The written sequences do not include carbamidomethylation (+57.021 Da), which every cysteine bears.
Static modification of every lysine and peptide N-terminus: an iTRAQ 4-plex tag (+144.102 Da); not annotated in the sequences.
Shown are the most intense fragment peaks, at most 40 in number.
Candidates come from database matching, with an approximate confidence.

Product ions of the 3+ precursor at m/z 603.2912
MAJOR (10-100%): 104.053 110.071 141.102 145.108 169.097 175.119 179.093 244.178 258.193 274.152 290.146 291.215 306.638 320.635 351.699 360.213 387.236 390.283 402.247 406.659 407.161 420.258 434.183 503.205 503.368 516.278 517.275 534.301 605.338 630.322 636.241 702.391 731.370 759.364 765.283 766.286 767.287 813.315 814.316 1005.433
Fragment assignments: y1 +K at 291.215 | y2 +E at 420.258 | y3 +N at 534.301 | y4 +A at 605.338 | y5 +P at 702.391 | y5^2 at 351.699 | b1 +L at 258.193 | b2 +E at 387.236 | b3 +E at 516.278 | b4 +N at 630.322 | b5 +E at 759.364 | b7 +MD at 1005.433 | y2-H2O at 402.247 | y3-NH3 at 517.275 | a5 at 731.370 | int. PA-CO at 141.102 | int. PA at 169.097 | immonium M at 104.053 | cleaved tag at 145.108
Possible identities:
1. LEENEMDTPANEK [confident]
PTMs: only the fixed ones; Chemical formula: C69[13C]6H122N18[15N]2O29S; Precursor mass error: -1.7 ppm; Intensity explained: 53%; Backbone bonds with an ion: 11 of 12; Source protein: Equatorin (Eqtn, Q9D9V2); Position in protein: 56-68; Order taken from the database: M6-D7

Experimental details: The sample originates from Mus musculus. Sample conditions: material: sperm; itraq mix: Cmtm4 knockout and wild type. Digestion was done with trypsin. Spectrometer: Q Exactive.